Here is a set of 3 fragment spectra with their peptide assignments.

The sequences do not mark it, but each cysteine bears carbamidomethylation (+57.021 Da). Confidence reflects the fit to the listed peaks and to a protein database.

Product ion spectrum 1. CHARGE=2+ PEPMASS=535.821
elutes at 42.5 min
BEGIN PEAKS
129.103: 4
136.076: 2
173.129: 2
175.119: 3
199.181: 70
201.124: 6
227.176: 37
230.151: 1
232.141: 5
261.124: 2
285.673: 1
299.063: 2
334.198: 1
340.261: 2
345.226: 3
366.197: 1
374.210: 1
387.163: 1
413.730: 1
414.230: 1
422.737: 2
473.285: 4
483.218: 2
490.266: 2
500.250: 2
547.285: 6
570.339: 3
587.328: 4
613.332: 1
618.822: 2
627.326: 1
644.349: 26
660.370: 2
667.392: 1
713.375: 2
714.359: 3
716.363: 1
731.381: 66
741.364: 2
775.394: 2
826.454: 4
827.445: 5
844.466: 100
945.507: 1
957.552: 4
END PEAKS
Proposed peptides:
#1 LILSGNQLGR 99%
Peak labels: 173.13 (int LS-CO), 175.12 (y1), 199.18 (a2), 201.12 (int LS), 227.18 (b2), 232.14 (y2), 340.26 (b3), 345.23 (y3), 366.20 (y7^2), 387.16 (int SGNQ), 413.73 (y8-H2O^2), 414.23 (y8-H2O^2 iso1), 422.74 (y8^2), 473.29 (y4), 587.33 (y5), 627.33 (y6-NH3), 644.35 (y6), 713.38 (y7-H2O), 714.36 (y7-NH3), 731.38 (y7), 826.45 (y8-H2O), 827.45 (y8-NH3), 844.47 (y8), 957.55 (y9)

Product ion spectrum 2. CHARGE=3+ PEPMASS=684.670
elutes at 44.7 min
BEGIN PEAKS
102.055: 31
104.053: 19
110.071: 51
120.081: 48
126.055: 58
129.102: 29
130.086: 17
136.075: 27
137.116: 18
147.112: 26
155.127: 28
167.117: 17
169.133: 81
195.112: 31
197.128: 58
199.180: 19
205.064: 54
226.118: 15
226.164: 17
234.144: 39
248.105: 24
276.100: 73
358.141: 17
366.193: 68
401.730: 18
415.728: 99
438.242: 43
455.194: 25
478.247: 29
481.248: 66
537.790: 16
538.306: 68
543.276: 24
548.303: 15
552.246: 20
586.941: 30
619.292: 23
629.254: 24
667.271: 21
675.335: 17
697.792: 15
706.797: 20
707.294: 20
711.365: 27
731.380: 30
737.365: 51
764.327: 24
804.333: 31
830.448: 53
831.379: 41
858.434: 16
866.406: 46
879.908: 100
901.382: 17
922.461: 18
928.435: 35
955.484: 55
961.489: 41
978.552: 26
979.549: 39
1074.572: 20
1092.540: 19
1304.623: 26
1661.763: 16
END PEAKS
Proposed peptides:
#1 VPPPPMEPDHPFYSNISK 90%
Peak labels: 102.06 (Imm-E), 104.05 (Imm-M), 110.07 (Imm-H), 120.08 (Imm-F), 129.10 (y1-H2O), 130.09 (y1-NH3), 136.08 (Imm-Y), 147.11 (y1), 169.13 (a2), 197.13 (b2), 234.14 (y2), 358.14 (int PME), 455.19 (int PPME), 478.25 (y8^2), 548.30 (y5), 552.25 (int PPPME), 586.94 (y15^3), 619.29 (y16^3), 667.27 (int PPMEPD), 711.37 (y6), 831.38 (y14^2), 858.43 (y7), 879.91 (y15^2), 928.44 (y16^2), 955.48 (y8), 1092.54 (y9), 1304.62 (y11), 1661.76 (y14)

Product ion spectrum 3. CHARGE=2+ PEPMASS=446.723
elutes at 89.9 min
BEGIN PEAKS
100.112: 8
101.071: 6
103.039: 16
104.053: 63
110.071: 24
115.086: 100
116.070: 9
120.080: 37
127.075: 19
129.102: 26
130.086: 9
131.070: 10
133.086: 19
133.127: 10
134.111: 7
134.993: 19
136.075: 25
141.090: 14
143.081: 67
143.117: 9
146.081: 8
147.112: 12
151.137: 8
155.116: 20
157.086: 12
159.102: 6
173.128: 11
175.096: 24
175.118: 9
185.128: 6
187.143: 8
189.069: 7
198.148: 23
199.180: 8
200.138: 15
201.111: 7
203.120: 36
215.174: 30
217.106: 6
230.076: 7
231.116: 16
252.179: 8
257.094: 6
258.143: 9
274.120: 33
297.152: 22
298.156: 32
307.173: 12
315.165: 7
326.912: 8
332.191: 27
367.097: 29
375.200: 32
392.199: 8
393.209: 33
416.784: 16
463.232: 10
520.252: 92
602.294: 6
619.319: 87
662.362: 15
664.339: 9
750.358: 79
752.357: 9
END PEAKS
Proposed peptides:
#1 (carb)-VMVGMGQK 99%
Peak labels: 101.07 (Imm-Q), 104.05 (Imm-M), 115.09 (a1), 129.10 (y1-H2O), 130.09 (y1-NH3), 143.08 (b1), 147.11 (y1), 189.07 (int GM), 203.12 (int MV-CO), 231.12 (int MV), 258.14 (y2-NH3), 274.12 (b2), 315.17 (y3-NH3), 332.19 (y3), 463.23 (y4), 520.25 (y5), 602.29 (y6-NH3), 619.32 (y6), 750.36 (y7)

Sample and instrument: Sample: Homo sapiens. Acquired with HCD fragmentation.